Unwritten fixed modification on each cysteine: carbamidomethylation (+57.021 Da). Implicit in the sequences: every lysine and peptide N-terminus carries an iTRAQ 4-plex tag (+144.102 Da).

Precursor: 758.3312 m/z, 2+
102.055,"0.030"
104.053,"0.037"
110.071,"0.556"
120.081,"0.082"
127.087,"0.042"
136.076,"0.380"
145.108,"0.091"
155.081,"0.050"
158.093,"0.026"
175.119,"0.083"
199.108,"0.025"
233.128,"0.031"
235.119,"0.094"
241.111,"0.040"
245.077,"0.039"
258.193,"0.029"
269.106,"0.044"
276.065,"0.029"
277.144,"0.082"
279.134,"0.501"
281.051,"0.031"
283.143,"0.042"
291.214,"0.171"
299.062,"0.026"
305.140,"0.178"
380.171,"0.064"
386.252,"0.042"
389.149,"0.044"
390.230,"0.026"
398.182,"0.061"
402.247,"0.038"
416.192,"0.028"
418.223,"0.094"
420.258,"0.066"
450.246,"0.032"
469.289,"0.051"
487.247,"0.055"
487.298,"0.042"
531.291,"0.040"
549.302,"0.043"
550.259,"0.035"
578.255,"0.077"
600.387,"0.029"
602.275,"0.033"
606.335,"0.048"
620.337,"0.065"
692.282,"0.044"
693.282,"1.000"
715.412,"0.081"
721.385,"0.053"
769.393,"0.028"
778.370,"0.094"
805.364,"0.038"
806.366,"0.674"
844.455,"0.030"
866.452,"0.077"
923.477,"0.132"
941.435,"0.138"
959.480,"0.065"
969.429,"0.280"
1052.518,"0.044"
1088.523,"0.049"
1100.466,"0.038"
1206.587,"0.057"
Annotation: 279.134 -> y2 +PY, 416.192 -> y3 +H, 305.140 -> b1 +C, 418.223 -> b2 +L, 578.255 -> b3 +C, 693.282 -> b4 +D, 806.366 -> b5 +L, 969.429 -> b6 +Y, 1100.466 -> b7 +M, 398.182 -> y3-H2O, 277.144 -> a1, 390.230 -> a2, 550.259 -> a3, 778.370 -> a5, 941.435 -> a6, 235.119 -> internal HP, 241.111 -> internal MH-CO, 269.106 -> internal MH, 276.065 -> internal CD, 389.149 -> internal LCD, 104.053 -> imm. M, 110.071 -> imm. H, 136.076 -> imm. Y, 145.108 -> whole tag
Match: CLCDLYMHPY
Confidence in the match: 0.99
Modified residues: only the fixed ones
Chemical formula: C64[13C]3H98N15[15N]O18S3
Monoisotopic mass: 1514.6478 Da
Matched intensity: 69%
Backbone bonds with an ion: 8 of 9
Protein match: Outer dense fiber protein 1 (Odf1, Q61999)
Species: Mus musculus
Measured neutral mass: 1514.648 Da

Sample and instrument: The sample was taken from Mus musculus. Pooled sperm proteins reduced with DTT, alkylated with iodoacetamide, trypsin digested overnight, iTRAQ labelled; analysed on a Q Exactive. Sample details: material: sperm; itraq mix: Cmtm4 knockout and wild type. Enzymatic digestion was performed using trypsin. Mass spectrometer used: Q Exactive.